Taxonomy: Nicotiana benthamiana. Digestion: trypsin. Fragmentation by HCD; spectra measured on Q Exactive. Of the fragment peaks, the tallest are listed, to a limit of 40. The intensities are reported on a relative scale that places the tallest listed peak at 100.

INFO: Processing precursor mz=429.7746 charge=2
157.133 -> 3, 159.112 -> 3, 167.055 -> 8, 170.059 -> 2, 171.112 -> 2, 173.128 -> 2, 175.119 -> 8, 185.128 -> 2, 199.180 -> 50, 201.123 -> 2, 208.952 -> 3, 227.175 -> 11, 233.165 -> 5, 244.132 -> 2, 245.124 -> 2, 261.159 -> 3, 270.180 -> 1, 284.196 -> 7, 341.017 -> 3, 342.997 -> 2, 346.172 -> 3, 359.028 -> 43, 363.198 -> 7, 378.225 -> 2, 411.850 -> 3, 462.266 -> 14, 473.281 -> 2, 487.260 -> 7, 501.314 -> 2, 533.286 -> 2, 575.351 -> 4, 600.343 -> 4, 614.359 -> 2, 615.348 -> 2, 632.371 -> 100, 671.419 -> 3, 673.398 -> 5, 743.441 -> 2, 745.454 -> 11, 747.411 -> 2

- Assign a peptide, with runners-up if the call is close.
  * LIGLVTSR | very high

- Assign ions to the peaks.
  632.371 = y6 | 199.180 = a2 | 462.266 = y4 | 745.454 = y7 | 227.175 = b2 | 175.119 = y1 | 363.198 = y3 | 284.196 = b3 | 575.351 = y5 | 346.172 = y3-NH3 | 171.112 = int IG | 173.128 = int VT-CO | 201.123 = int VT | 614.359 = y6-H2O | 245.124 = y2-NH3 | 615.348 = y6-NH3 | 270.180 = int GLV

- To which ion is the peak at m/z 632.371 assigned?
  The signal at m/z 632.371 corresponds to y6, namely the last 6 residues (GLVTSR), charge 1+.

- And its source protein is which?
  Delta-1-pyrroline-5-carboxylate synthase (LOC104222627, A0A1U7WD69, Nicotiana sylvestris), residues 464 to 471 (shared; other genes: 6).